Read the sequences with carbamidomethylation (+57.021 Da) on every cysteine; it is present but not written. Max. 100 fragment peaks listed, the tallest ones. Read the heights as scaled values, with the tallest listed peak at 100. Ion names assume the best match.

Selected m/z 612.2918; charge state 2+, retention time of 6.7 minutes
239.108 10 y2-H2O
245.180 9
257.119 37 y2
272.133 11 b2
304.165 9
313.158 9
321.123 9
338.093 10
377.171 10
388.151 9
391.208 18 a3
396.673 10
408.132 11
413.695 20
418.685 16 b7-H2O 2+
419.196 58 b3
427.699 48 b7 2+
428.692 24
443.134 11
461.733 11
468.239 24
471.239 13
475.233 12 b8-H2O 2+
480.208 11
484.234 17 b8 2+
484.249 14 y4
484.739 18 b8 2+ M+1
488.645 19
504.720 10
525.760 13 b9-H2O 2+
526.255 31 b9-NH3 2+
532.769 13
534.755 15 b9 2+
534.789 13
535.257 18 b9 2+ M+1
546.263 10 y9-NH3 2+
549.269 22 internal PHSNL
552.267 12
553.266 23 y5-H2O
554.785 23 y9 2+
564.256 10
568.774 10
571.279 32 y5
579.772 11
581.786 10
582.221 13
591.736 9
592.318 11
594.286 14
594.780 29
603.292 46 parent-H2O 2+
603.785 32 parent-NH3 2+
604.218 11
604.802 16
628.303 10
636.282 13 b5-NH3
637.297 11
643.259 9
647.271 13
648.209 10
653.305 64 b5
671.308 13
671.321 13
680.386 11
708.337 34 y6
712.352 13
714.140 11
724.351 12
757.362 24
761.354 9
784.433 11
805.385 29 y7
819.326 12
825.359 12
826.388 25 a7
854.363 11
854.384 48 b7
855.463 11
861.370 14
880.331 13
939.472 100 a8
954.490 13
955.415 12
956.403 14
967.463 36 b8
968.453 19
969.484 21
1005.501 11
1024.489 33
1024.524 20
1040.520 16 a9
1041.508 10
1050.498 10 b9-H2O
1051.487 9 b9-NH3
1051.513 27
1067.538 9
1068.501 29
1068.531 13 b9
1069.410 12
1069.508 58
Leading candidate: DRFPHSNLTH
Assignment confidence: 99%
Precursor error: -12.5 ppm
Explained intensity: 49%
Cleavages seen: 9 of 9
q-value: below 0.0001
Neutral mass: 1222.569 Da

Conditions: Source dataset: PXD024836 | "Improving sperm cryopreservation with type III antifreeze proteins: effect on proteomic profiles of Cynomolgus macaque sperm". Sample conditions: organism: Macaca fascicularis; material: sperm. Digestion was done with trypsin. Run on timsTOF Pro.